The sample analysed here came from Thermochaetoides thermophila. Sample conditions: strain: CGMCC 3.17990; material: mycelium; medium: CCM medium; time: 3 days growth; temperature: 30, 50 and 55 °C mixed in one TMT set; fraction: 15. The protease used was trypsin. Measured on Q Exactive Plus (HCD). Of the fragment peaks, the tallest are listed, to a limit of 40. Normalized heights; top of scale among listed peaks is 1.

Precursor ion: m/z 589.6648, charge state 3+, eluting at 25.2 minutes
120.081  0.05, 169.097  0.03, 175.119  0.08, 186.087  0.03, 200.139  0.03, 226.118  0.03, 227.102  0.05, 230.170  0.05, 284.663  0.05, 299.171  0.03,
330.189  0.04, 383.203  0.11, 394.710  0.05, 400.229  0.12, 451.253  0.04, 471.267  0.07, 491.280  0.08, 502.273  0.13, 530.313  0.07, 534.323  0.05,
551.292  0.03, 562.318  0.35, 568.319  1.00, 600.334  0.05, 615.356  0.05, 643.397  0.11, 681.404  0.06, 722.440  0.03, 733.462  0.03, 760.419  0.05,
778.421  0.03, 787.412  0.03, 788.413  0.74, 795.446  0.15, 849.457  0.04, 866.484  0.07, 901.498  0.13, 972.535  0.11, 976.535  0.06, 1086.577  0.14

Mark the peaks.
y1 +R at 175.119 | y3 +PQ at 400.229 | y4 +A at 471.267 | y5 +P at 568.319 | y5²⁺ at 284.663 | y6 +L at 681.404 | y7 +N at 795.446 | y8 +A at 866.484 | b2 +[+229.1629]-FN at 491.280 | b3 +A at 562.318 | b5 +PE at 788.413 | b6 +L at 901.498 | b7 +A at 972.535 | b8 +N at 1086.577 | y3-NH3 at 383.203 | y5-NH3 at 551.292 | y7-NH3 at 778.421 | y8-NH3 at 849.457 | a3 at 534.323 | a5 at 760.419 | internal AP at 169.097 | internal NA at 186.087 | internal PQ at 226.118 | internal PE at 227.102 | internal LAN at 299.171 | immonium F at 120.081 | intact tag at 230.170

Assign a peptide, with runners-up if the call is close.
[+229.1629]-FNAPELANLPAPQR, 99%

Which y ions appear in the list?
y1, y3, y4, y5, y6, y7 and y8.

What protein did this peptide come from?
HMG box domain-containing protein (CTHT_0009550, G0S0C7, Chaetomium thermophilum), residues 252 to 265.

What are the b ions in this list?
b2, b3, b5, b6, b7 and b8.